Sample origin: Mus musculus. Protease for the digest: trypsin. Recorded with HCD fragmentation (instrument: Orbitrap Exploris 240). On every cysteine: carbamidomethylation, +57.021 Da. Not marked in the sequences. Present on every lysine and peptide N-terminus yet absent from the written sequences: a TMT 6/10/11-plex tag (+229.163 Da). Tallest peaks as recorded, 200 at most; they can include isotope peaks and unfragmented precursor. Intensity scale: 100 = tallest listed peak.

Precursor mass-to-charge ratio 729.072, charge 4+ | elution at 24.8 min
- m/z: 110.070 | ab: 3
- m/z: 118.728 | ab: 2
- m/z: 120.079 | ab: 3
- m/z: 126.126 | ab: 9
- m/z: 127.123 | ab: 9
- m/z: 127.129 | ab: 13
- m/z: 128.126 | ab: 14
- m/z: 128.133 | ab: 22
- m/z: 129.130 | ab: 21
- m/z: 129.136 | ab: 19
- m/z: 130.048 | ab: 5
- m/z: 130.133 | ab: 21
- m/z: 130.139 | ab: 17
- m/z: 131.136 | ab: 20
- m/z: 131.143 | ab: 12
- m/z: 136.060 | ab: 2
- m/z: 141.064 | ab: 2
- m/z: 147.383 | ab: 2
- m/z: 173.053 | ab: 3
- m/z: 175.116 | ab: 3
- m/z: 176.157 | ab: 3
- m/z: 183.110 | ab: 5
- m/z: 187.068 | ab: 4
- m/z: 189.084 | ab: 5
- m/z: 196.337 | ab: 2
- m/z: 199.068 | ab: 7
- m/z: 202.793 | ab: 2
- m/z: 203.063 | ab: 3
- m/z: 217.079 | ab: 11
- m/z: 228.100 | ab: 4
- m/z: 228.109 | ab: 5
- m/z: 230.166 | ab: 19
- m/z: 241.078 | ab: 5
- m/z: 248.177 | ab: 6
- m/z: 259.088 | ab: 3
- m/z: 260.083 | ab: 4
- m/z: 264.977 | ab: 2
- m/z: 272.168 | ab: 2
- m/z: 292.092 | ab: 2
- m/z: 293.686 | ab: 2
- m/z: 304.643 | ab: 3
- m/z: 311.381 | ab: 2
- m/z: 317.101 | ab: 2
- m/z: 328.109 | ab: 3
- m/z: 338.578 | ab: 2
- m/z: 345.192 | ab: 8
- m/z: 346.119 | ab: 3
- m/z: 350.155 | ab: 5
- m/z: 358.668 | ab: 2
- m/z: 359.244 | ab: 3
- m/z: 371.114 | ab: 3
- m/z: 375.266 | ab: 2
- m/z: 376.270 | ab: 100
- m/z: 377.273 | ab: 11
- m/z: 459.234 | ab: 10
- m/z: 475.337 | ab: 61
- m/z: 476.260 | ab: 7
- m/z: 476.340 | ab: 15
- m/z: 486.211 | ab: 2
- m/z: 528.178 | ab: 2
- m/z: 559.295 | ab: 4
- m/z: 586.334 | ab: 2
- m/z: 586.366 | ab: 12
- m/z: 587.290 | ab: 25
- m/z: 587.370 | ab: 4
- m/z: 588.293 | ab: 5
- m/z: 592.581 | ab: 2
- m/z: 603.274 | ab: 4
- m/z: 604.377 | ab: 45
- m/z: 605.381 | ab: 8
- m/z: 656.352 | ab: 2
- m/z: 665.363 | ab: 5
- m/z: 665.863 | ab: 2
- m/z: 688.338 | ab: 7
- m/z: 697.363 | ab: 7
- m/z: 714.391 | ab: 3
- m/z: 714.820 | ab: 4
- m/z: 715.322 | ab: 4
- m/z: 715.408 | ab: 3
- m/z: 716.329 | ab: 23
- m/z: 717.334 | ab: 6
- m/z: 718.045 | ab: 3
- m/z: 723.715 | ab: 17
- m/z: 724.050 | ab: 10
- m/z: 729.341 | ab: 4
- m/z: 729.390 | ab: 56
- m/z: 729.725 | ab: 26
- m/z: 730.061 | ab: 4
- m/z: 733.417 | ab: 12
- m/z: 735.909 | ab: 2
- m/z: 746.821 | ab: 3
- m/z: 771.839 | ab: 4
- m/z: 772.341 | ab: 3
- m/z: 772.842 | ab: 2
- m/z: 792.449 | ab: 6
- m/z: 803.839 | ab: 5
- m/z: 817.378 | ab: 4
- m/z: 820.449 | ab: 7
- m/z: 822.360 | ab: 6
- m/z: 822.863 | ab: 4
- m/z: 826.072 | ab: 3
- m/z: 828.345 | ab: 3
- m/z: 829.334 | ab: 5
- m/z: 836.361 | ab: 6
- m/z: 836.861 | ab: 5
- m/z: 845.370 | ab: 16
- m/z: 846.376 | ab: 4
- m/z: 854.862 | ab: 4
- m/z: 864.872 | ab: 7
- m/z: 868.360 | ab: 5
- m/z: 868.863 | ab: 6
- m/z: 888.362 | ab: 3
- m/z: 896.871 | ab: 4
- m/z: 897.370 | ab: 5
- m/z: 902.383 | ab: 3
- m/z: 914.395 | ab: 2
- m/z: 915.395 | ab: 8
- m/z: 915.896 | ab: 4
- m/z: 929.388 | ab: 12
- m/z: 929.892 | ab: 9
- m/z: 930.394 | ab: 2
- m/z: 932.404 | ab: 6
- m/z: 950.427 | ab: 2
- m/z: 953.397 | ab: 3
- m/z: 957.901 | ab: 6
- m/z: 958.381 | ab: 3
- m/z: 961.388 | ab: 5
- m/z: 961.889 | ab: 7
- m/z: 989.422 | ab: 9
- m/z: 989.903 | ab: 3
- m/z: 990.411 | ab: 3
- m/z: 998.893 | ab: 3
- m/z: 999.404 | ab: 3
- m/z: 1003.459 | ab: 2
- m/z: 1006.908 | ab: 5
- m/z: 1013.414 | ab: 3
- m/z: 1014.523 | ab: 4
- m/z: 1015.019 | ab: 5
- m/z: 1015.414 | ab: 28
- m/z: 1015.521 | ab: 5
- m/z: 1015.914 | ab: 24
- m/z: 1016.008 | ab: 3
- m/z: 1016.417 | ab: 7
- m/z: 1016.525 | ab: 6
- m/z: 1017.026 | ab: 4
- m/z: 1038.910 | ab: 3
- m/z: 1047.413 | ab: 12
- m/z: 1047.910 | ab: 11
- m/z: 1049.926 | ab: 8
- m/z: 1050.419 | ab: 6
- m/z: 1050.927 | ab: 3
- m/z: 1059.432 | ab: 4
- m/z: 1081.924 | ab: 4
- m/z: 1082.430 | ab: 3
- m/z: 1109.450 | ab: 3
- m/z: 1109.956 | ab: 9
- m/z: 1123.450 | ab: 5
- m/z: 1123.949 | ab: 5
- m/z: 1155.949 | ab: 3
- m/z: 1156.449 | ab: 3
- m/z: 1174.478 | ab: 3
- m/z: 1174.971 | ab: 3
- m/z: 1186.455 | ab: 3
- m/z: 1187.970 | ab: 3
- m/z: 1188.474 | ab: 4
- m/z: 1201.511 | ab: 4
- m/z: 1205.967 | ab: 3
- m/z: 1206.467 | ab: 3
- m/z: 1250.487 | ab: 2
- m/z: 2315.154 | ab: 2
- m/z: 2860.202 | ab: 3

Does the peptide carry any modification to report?
Yes, list oxidation on M8.

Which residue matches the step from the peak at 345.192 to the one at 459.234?
Between the peaks lies a gap of 114.042, matching asparagine (N), for which the residue mass is 114.043.

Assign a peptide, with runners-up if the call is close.
DNQEESGM[+15.9949]EARNEGEGDSEEVK
Certainty: 99%

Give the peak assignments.
reporter 126.126, reporter 127.123, reporter 127.129, reporter 128.126, reporter 128.133, reporter 129.130, reporter 129.136, reporter 130.133, reporter 130.139, reporter 131.136, reporter 131.143, int. GD 173.053, int. EG 187.068, int. ES-28 189.084, int. ES-18 199.068, int. DS 203.063, int. ES 217.079, cleaved tag 230.166, int. EE-18 241.078, int. EE 259.088, int. GDS 260.083, int. SGM[+15.9949] 292.092, y_3-18^2 293.686, int. EES-18 328.109, b_1 345.192, int. EES 346.119, y_1-17 359.244, y_1 376.270, y_1+i 377.273, b_2 459.234, y_2 475.337, y_2+i 476.340, a_3 559.295, y_3-18 586.366, b_3 587.290, y_3-18+i 587.370, b_3+i 588.293, y_3 604.377, y_3+i 605.381, a_4 688.338, y_4-18 715.408, b_4 716.329, b_4+i 717.334, y_4 733.417, b_11^2 746.821, b_12^2 803.839, a_5 817.378, y_5 820.449, b_5-17 828.345, b_5 845.370, b_5+i 846.376, b_13^2 868.360, b_13^2+i 868.863, b_14-17^2 888.362, b_14^2 896.871, b_14^2+i 897.370, b_6-18 914.395, b_6 932.404, b_15^2 961.388, b_15^2+i 961.889, b_7 989.422, b_16^2 989.903, b_16^2+i 990.411, b_17^2 1047.413, b_17^2+i 1047.910, b_18-18^2 1081.924, b_18-18^2+i 1082.430

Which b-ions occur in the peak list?
b1, b2, b3, b4, b5, b6, b7, b11, b12, b13, b14, b15, b16 and b17.

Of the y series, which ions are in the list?
y1, y2, y3, y4 and y5.

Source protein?
CAAX prenyl protease 1 homolog (Zmpste24, Q80W54), residues 293 to 314.

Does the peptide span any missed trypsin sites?
Yes; the enzyme missed 1, after R11.